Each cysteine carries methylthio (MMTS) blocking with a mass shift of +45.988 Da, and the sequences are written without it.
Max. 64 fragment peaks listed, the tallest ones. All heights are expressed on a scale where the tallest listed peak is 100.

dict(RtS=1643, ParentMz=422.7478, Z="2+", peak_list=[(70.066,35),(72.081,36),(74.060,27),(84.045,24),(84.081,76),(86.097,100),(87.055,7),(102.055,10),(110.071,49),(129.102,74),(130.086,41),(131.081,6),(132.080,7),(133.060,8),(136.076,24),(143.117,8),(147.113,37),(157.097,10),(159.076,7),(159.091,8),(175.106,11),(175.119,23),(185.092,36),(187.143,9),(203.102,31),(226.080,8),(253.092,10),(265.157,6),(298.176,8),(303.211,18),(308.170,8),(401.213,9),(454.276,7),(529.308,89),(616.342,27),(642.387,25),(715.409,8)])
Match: TTLPERK
Chance of being right: 98%
Mods: none; Chemical formula: C36H65N11O12; Calculated mass: 843.4814 Da; Precursor error: -0.4 ppm; Share of listed intensity explained: 70%; Bond coverage: 4 of 6; Species: Saccharomyces cerevisiae; Measured neutral mass: 843.481 Da; Residues the ladder does not order: P4-E5
Fragment annotation: 147.113 -> y1, 303.211 -> y2, 529.308 -> y4, 265.157 -> y4++, 642.387 -> y5, 203.102 -> b2, 129.102 -> y1-H2O, 130.086 -> y1-NH3, 185.092 -> b2-H2O, 298.176 -> b3-H2O, 74.060 -> a1, 175.106 -> a2, 70.066 -> immonium P, 84.045 -> immonium E-H2O, 84.081 -> immonium K-NH3, 86.097 -> immonium L/I, 102.055 -> immonium E

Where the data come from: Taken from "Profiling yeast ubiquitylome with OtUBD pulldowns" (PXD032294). This one is from Saccharomyces cerevisiae. Proteins were digested with trypsin. Tandem mass spectra were obtained on Q Exactive.